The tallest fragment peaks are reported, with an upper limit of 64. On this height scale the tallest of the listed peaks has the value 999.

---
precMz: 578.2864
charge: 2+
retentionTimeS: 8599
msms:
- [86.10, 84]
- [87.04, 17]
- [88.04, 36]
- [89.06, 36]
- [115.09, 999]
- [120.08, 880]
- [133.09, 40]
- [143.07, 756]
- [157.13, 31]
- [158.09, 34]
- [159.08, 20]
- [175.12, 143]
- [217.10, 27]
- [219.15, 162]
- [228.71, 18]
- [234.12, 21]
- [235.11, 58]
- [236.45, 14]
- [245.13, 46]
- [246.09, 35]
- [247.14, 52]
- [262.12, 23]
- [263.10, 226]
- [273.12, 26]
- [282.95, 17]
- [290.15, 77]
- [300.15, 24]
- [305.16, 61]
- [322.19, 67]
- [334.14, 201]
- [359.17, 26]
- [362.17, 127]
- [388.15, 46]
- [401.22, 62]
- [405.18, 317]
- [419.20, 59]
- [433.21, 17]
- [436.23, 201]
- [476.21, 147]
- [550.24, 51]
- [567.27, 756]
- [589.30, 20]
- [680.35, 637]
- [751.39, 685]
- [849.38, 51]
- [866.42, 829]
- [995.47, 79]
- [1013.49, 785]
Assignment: [Carbamyl]-VFDAIMNFR (prob. 0.85); alternatively other (prob. 0.15)
Monoisotopic mass: 1154.5543 Da; Protein: Elongation factor 2 (Eef2, P05197); Measured neutral mass: 1154.558 Da; Order not fixed by the main ion series: none
Marked peaks: 175.12 = y1; 322.19 = y2; 436.23 = y3; 567.27 = y4; 680.35 = y5; 751.39 = y6; 866.42 = y7; 1013.49 = y8; 290.15 = b2; 405.18 = b3; 476.21 = b4; 589.30 = b5; 158.09 = y1-NH3; 305.16 = y2-NH3; 419.20 = y3-NH3; 550.24 = y4-NH3; 995.47 = y8-H2O; 115.09 = a1; 234.12 = int. NF-CO; 235.11 = int. FD-CO; 246.09 = int. MN; 262.12 = int. NF; 263.10 = int. FD; 300.15 = int. DAI; 334.14 = int. FDA; 359.17 = int. IMN; 86.10 = immonium L/I; 88.04 = immonium D; 120.08 = immonium F

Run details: Sample: Rattus norvegicus. The proteins were cleaved with trypsin. Which instrument? Q Exactive.